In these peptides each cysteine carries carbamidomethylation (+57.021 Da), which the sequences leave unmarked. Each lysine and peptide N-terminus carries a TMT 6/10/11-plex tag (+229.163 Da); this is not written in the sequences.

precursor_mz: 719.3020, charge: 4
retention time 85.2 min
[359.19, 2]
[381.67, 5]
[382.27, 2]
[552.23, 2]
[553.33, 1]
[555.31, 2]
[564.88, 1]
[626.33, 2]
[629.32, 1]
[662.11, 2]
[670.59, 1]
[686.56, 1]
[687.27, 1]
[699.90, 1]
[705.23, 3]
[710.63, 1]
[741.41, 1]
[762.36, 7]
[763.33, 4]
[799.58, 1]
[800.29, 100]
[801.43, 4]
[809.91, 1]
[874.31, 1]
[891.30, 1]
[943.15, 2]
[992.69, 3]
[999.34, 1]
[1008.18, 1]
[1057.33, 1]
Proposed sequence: EPVADEEEEDS(ph)DDDVEPITEFR
Estimated confidence: 90%
Lower-ranked matches: nothing close
Modified residues: phosphorylation on S11; Chemical formula: C114[13C]4H178N26[15N]O54P; Monoisotopic mass: 2873.1855 Da; Mass error: -2.3 ppm; Matched intensity: 75%; Bonds covered: 3 of 21; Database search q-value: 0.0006; Species: Homo sapiens
Matched peaks: y4 (552.23); y6 +PI (762.36); y6++ (381.67); b3 +EPV (555.31); y13-H2O++ (800.29); y6 isotope (763.33)

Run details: The sample under study is from Homo sapiens. The study examines how short (3 h) amino acid withdrawal remodels the phosphoproteome of cytosolic and nuclear fractions of HEK293T cells. Fractionated samples from fed and starved cells were combined by TMT labelling, enriched for phosphopeptides and split into high-pH fractions. Conditions of this sample: strain: HEK293T; material: cells; extract: phosphopeptide enrichment (Fe-NTA); fraction: 1. Peptides were generated by digestion with trypsin. Fragment spectra were generated by CID and measured on Orbitrap Fusion Lumos. Fragment tolerance: 0.5 m/z.